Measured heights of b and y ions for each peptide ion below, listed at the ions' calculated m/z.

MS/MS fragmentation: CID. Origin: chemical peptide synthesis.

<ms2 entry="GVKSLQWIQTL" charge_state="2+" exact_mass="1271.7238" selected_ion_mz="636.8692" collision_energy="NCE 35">
<mz>233.15 243.16 285.19 307.19 361.21 372.22 400.23 456.77 474.29 485.31 520.80 558.82 571.32 608.36 613.37 660.37 788.43 799.45 901.51 912.53 988.55 1040.59 1116.64 1141.64</mz>
<intensity>160 10 30 30 320 10 10 150 120 180 100 90 689 60 559 330 180 420 20 999 160 509 20 20</intensity>
<label>"y2" "b5++" "b3" "b6++" "y3" "b4" "b7++" "b8++" "y4" "b5" "b9++" "y9++" "b10++" "y10++" "b6" "y5" "y6" "b7" "y7" "b8" "y8" "b9" "y9" "b10"</label>
</ms2>

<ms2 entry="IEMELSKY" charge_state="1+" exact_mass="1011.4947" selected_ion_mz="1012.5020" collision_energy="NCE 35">
<mz>310.18 374.17 397.21 503.22 510.29 616.30 639.33 703.33 770.38 831.43 899.42</mz>
<intensity>52 276 207 362 155 327 103 207 448 999 17</intensity>
<label>"y2" "b3" "y3" "b4" "y4" "b5" "y5" "b6" "y6" "b7" "y7"</label>
</ms2>

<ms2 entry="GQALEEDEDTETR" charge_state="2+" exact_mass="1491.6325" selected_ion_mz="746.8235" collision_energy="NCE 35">
<mz>257.12 276.17 370.21 405.21 497.70 499.25 506.26 562.22 618.76 621.28 628.29 654.28 718.31 750.33 865.35 872.36 987.39 994.40 1088.44 1123.44 1217.48 1236.52 1307.56 1318.53</mz>
<intensity>210 170 140 120 30 170 250 30 60 310 150 250 20 40 649 90 110 929 80 999 90 390 310 40</intensity>
<label>"b3" "y2" "b4" "y3" "y8++" "b5" "y4" "y9++" "y10++" "y5" "b6" "y11++" "y12++" "y6" "y7" "b8" "b9" "y8" "b10" "y9" "b11" "y10" "y11" "b12"</label>
</ms2>

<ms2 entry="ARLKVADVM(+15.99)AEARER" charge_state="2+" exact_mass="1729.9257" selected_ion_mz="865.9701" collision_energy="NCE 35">
<mz>531.30 639.43 714.39 731.38 752.40 754.46 778.91 830.45 853.53 977.48 1200.64 1427.78 1556.82</mz>
<intensity>145 36 36 36 36 999 636 54 18 490 109 109 145</intensity>
<label>"y4" "b6" "b13++" "y6" "y13++" "b7" "b14++" "y14++" "b8" "y8" "b11" "b13" "b14"</label>
</ms2>

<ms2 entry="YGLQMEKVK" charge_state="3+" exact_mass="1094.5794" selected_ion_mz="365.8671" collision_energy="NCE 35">
<mz>147.11 221.09 246.18 252.16 317.68 334.18 381.71 438.25 462.23 466.77 475.24 503.32 634.36 762.42</mz>
<intensity>40 80 20 50 30 30 50 430 40 999 20 50 50 10</intensity>
<label>"y1" "b2" "y2" "y4++" "y5++" "b3" "y6++" "y7++" "b4" "y8++" "b8++" "y4" "y5" "y6"</label>
</ms2>

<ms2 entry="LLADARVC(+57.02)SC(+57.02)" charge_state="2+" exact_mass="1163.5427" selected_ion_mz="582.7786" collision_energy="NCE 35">
<mz>179.05 227.18 266.08 298.21 413.24 426.11 450.24 469.69 484.28 493.76 525.18 526.24 640.38 681.28 739.45 752.32 867.34 899.48 938.38 986.51 1051.47</mz>
<intensity>120 320 210 100 140 280 50 440 60 70 230 280 210 90 400 180 220 500 999 400 40</intensity>
<label>"y1" "b2" "y2" "b3" "b4" "y3" "b8++" "y8++" "b5" "b9++" "y4" "y9++" "b6" "y5" "b7" "y6" "y7" "b8" "y8" "b9" "y9"</label>
</ms2>

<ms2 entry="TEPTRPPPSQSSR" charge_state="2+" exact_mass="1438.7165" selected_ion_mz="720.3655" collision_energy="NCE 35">
<mz>331.17 379.69 428.22 506.27 556.79 564.27 585.30 605.32 661.33 669.84 682.35 758.38 855.43 963.49 1091.55 1178.58 1265.61</mz>
<intensity>10 20 40 20 30 20 300 999 70 20 30 30 759 10 10 20 20</intensity>
<label>"y6++" "y7++" "y8++" "y9++" "y10++" "y5" "b5" "y11++" "y6" "y12++" "b6" "y7" "y8" "b9" "b10" "b11" "b12"</label>
</ms2>